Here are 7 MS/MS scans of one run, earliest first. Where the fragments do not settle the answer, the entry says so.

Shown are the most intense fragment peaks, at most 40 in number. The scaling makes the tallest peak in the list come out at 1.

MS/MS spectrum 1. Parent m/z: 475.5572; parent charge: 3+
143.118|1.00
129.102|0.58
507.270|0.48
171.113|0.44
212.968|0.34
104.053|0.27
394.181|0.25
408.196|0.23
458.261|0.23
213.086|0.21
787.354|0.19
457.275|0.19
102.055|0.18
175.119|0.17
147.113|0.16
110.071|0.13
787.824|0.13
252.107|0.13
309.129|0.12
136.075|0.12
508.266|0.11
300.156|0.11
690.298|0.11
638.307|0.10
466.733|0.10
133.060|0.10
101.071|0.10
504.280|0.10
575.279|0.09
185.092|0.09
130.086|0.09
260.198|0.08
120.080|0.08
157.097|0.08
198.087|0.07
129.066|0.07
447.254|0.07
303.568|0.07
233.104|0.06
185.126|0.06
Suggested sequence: NHGVVMPDANKEN - 0.99
Peak annotations:
imm(E)	102.055
imm(M)	104.053
imm(H)	110.071
y1	133.060
b2	252.107
b3	309.129
y7^2+	394.181
b4	408.196
b5	507.270
y5	575.279
b6	638.307
y6	690.298
y7	787.354

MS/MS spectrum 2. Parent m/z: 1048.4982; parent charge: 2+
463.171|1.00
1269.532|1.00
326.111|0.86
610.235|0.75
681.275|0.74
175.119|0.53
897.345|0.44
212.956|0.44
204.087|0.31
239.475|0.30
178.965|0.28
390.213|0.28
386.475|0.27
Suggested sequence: IIGTLQNSPQFSEAFHC[+47.9847]R - 0.40; else something unlisted - 0.60
Peak annotations:
y1	175.119
y2	326.111
y3	463.171
y4	610.235
y5	681.275
y7	897.345
y10	1269.532

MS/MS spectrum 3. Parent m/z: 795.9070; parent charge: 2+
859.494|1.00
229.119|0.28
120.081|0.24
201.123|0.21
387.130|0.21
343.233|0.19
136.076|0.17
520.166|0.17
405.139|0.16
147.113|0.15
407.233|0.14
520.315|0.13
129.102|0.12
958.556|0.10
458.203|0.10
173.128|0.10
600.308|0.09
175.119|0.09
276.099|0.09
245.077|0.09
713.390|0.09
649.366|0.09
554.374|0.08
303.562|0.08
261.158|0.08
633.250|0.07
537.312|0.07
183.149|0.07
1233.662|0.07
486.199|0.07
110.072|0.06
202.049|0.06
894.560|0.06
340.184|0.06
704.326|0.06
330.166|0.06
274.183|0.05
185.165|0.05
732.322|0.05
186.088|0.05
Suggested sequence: LDEGW[+31.9898]VPLEIM[+15.9949]IK - 0.90
Peak annotations:
y1-H2O	129.102
y1	147.113
a2	201.123
b2	229.119
int. DE	245.077
int. GW[+31.9898]	276.099
a3	330.166
int. PLE	340.184
y3-CH4SO	343.233
int. EGW[+31.9898]-H2O	387.130
int. EGW[+31.9898]	405.139
y3	407.233
int. DEGW[+31.9898]	520.166
y4	520.315
int. PLEIM[+15.9949]	600.308
b5	633.250
y5	649.366
a6	704.326
int. PLEIM[+15.9949]I	713.390
b6	732.322
y7	859.494
y8	958.556
y10	1233.662

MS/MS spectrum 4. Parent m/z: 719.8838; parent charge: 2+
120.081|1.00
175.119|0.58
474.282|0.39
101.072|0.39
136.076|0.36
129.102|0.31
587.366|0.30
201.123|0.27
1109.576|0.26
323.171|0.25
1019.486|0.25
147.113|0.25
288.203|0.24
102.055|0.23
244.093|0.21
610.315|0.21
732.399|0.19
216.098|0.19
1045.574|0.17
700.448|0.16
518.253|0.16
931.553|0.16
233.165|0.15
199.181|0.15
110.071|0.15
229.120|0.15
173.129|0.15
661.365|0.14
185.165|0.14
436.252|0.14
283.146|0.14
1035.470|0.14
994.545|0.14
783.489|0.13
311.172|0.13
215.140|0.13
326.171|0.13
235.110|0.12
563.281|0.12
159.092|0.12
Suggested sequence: LSQDFM[+15.9949]ILWLR isolated at M+1 - 0.99
Peak annotations:
imm(Q)	101.072
imm(F)	120.081
imm(W)	159.092
a2	173.129
y1	175.119
b2	201.123
int. SQ	216.098
int. QD	244.093
y2	288.203
b3-H2O	311.172
y3	474.282
y4	587.366
y9-H2O^2+	610.315
y5	700.448
y6-CH4SO	783.489
y7	994.545
y8	1109.576

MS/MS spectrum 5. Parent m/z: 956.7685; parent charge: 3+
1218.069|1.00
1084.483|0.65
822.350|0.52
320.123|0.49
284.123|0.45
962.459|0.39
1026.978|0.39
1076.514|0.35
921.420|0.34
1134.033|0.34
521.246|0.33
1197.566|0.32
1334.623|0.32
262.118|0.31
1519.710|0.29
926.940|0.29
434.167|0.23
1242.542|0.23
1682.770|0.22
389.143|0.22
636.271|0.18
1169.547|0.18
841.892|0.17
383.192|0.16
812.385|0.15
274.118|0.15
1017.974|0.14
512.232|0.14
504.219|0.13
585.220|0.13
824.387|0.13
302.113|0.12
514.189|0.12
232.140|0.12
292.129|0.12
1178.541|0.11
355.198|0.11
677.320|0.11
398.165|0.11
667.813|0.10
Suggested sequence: DGFNPADVEAGLYGQHLYVWDW[+31.9898]QR - 0.85; else something unlisted - 0.15
Peak annotations:
int. FN	262.118
int. PAD	284.123
a3	292.129
b3-H2O	302.113
b3	320.123
int. PADV	383.192
int. NPAD	398.165
b4	434.167
y3-NH3	504.219
int. PADVE	512.232
b5-NH3	514.189
y3	521.246
y4	636.271
y9^2+	667.813
y5	822.350
y12^2+	841.892
y6	921.420
y14^2+	926.940
y15^2+	962.459
y16-H2O^2+	1017.974
y16^2+	1026.978
y17^2+	1076.514
y7	1084.483
y18^2+	1134.033
y19^2+	1169.547
y8	1197.566
y20^2+	1218.069
y9	1334.623
y11	1519.710
y12	1682.770

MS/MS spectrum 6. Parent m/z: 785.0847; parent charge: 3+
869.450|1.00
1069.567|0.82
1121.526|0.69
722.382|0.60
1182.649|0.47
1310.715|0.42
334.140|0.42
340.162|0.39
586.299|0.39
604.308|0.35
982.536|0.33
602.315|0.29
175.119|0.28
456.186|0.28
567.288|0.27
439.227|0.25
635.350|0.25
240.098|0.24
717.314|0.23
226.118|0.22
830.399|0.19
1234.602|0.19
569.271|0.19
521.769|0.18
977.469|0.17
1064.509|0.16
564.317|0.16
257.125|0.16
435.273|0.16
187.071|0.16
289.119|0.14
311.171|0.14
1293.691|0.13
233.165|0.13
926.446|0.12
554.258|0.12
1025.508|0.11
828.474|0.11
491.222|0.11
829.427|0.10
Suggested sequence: QQFSLPQNVQLSLFSAEFLR isolated at M+1 - 0.99
Peak annotations:
y1	175.119
int. PQ	226.118
b2-NH3	240.098
b2	257.125
int. PQN	340.162
y3	435.273
int. PQNV	439.227
b4	491.222
y4	564.317
int. PQNVQ	567.288
b5-H2O	586.299
b5	604.308
y5	635.350
y6	722.382
b7	829.427
y7	869.450
y8	982.536
b9-NH3	1025.508
y9	1069.567
y10	1182.649
y11-NH3	1293.691
y11	1310.715

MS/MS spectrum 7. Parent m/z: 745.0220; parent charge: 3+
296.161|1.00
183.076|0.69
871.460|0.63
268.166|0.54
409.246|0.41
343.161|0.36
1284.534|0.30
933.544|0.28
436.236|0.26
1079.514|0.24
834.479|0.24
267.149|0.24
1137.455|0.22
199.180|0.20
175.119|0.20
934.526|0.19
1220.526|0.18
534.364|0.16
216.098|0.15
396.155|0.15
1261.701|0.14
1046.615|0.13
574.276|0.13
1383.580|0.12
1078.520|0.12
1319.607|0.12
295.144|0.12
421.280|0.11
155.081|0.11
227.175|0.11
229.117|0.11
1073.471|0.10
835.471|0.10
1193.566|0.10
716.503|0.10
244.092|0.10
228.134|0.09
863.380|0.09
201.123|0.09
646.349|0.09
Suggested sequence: [+27.9949]-GPLLVQDVVFTDEM[+15.9949]AHFDR - 0.85; else something unlisted - 0.15
Peak annotations:
a2	155.081
y1	175.119
b2	183.076
int. LL-CO	199.180
int. QD-CO	216.098
int. LL	227.175
int. VQ	228.134
int. QD	244.092
a3	268.166
b3	296.161
int. VQD	343.161
b4	409.246
y4	574.276
y14^2+	863.380
y9-CH4SO	1073.471
y9	1137.455
y10-CH4SO	1220.526
y10	1284.534
y11-CH4SO	1319.607

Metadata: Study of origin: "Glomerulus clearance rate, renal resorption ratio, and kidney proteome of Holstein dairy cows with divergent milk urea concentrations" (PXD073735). Sample organism: Bos taurus. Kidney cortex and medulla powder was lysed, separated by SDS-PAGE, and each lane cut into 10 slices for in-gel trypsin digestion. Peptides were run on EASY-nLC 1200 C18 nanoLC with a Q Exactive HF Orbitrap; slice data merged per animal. Recorded for this sample: strain: German Holstein; material: kidney cortex and medulla; medium: total mixed ration, 15% crude protein. Peptides were produced with trypsin as the protease. Spectra from Q Exactive HF.